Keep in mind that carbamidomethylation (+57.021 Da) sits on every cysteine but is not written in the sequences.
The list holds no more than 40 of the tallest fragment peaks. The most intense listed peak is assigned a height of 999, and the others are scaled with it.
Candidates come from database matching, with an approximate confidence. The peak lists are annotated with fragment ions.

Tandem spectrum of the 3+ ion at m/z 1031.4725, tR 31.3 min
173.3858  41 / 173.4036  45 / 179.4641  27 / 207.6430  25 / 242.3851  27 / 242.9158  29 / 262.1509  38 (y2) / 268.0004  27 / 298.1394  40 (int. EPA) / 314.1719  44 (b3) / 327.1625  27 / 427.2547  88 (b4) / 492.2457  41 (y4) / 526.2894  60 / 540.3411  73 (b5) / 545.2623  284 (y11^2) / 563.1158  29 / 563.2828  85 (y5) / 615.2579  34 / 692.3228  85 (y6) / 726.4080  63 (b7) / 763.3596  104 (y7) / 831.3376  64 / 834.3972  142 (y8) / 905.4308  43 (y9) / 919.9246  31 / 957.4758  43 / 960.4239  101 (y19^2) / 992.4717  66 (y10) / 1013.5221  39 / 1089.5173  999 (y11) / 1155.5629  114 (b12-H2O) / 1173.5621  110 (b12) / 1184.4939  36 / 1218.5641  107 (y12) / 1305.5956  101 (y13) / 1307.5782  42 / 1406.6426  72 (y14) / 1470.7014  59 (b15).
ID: LAELIGQ(deam)SGSSEPAESETSEPSAAAEATESR
Confidence: high
Modified residues: deamidation on Q7
Chemical formula: C125H202N34O57
Precursor error: +0.1 ppm
Intensity explained: 82%
Cleavages seen: 18 of 30
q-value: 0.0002
Protein match: Carbon monoxide dehydrogenase subunit G (CoxG) (FEAC_06330, A0A0D8FX17)
Organism: Ferrimicrobium acidiphilum
Residues whose order the peaks leave open: L1-E3, G6-Q7, S8-E12, P13-E15, S16-E17, T28-E29, S30-R31

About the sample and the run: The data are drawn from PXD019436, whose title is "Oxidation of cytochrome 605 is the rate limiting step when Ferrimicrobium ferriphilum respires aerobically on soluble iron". Material from Ferrimicrobium acidiphilum DSM 19497 was analysed. Recorded for this sample: run type: fraction series; strain: DSM 19497; material: cells; fraction: basic reverse phase fraction 04. Protease for the digest: trypsin. Run on Orbitrap Fusion, fragmented with HCD.